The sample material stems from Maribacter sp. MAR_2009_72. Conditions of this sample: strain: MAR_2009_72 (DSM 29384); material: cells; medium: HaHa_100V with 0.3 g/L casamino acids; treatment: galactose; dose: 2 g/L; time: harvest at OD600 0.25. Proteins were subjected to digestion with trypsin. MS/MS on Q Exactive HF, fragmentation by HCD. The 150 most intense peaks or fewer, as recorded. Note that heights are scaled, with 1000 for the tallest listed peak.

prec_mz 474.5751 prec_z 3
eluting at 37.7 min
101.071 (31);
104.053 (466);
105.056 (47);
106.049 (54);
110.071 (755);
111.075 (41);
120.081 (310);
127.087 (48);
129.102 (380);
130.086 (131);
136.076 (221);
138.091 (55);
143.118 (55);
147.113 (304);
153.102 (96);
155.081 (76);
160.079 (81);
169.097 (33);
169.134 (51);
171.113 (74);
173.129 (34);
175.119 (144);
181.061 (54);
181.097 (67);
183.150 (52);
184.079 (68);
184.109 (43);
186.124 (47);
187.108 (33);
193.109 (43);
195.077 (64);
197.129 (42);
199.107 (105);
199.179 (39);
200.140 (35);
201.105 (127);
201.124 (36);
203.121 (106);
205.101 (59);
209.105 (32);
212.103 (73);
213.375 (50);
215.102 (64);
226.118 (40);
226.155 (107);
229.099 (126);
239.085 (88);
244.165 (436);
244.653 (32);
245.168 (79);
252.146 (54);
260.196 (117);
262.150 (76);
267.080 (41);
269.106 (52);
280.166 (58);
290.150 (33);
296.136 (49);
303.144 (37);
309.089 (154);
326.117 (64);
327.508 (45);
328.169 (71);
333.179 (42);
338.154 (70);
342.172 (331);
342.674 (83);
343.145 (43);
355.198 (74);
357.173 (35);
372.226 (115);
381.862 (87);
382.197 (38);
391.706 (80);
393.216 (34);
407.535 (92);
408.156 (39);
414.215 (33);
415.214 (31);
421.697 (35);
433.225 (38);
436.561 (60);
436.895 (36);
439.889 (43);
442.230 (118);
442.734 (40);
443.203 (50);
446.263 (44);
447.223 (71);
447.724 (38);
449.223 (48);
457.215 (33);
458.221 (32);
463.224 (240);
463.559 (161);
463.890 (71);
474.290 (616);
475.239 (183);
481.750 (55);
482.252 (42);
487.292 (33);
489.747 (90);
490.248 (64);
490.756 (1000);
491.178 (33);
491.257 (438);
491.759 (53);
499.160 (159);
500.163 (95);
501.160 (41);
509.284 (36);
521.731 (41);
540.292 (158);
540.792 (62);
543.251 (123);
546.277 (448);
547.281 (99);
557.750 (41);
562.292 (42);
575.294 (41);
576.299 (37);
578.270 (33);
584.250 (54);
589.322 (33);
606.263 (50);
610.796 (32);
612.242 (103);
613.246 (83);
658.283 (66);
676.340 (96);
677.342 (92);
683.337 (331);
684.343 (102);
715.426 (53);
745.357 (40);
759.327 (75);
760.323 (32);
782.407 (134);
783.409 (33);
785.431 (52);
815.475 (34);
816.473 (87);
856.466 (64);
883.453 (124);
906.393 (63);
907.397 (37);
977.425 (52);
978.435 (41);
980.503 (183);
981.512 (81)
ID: NPMVPTVHANWR (confidence 99%)
Formula: C63H96N20O16S
Intensity explained: 44%
Observed mass: 1420.703 Da
Residues whose order the peaks leave open: A9-W11
Assignments: 175.119 = y_1 +R | 546.277 = y_4 +ANW | 683.337 = y_5 +H | 342.172 = y_5++ | 782.407 = y_6 +V | 391.706 = y_6++ | 883.453 = y_7 +T | 442.230 = y_7++ | 980.503 = y_8 +P | 490.756 = y_8++ | 540.292 = y_9++ +V | 436.561 = y_11+++ +PM | 212.103 = b_2 +NP | 343.145 = b_3 +M | 433.225 = y_7-H2O++ | 481.750 = y_8-H2O++ | 195.077 = b_2-NH3 | 326.117 = b_3-NH3 | 184.109 = a_2 | 169.134 = internal-VP-CO | 171.113 = internal-PT-CO | 173.129 = internal-TV-CO | 181.097 = internal-PT-H2O | 197.129 = internal-VP | 199.107 = internal-PT | 201.105 = internal-PM-CO | 201.124 = internal-TV | 209.105 = internal-HA | 229.099 = internal-PM | 328.169 = internal-PMV | 104.053 = imm M | 110.071 = imm H | 105.056 = imm M 13C | 111.075 = imm H 13C | 342.674 = y_5++ 13C | 436.895 = y_11+++ 13C | 442.734 = y_7++ 13C | 482.252 = y_8-H2O++ 13C | 491.257 = y_8++ 13C | 491.759 = y_8++ 13C2 | 540.792 = y_9++ 13C | 547.281 = y_4 13C | 684.343 = y_5 13C | 783.409 = y_6 13C | 981.512 = y_8 13C
Further peaks fit a co-eluting peptide: HMDDIMTGHFSK (3+), giving 147.113 = y_1 | 269.106 = b_2 | 499.160 = b_4 | 575.294 = y_5 | 612.242 = b_5 | 676.340 = y_6